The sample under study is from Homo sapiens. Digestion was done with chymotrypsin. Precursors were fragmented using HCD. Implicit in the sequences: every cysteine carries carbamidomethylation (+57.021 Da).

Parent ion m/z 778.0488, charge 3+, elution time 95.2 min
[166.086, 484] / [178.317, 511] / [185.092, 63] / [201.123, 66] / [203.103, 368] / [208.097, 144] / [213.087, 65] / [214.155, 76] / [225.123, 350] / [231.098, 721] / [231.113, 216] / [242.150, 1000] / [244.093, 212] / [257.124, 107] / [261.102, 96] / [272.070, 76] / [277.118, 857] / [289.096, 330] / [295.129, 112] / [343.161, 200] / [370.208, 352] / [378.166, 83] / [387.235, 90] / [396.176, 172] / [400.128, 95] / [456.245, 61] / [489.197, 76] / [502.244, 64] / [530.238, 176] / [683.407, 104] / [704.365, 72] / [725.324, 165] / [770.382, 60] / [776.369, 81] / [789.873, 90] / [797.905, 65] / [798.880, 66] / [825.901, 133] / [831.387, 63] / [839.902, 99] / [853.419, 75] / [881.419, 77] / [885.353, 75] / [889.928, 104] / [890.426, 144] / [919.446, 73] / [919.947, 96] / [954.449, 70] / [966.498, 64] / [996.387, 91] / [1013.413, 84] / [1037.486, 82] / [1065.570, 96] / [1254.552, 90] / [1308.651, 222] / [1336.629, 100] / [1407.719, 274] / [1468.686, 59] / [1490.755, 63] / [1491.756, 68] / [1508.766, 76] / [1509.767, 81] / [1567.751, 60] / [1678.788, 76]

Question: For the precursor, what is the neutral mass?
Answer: 2331.125 Da, where the mass equals 3 times (m/z − 1.00728).

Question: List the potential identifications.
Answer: LQQCPFEDHVKLVNEVTEF
How sure: very high

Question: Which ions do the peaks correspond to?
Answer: y1+ (166.086) | a2+ (214.155) | b2-NH3+ (225.123) | b2+ (242.150) | y2-H2O+ (277.118) | y2+ (295.129) | int(VNE) (343.161) | b3+ (370.208) | y3-H2O+ (378.166) | y3+ (396.176) | int(LVNE) (456.245) | int(PFED) (489.197) | a4+ (502.244) | b4+ (530.238) | int(PFEDHV) (725.324) | b13++ (797.905) | y14++ (853.419) | b15++ (919.446) | b15++ iso1 (919.947) | y17-NH3++ (1037.486) | b10+ (1254.552)

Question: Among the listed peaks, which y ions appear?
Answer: y1, y2, y3 and y14.

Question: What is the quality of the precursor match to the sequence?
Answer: theoretical_mz=778.0475; error=+1.7 ppm.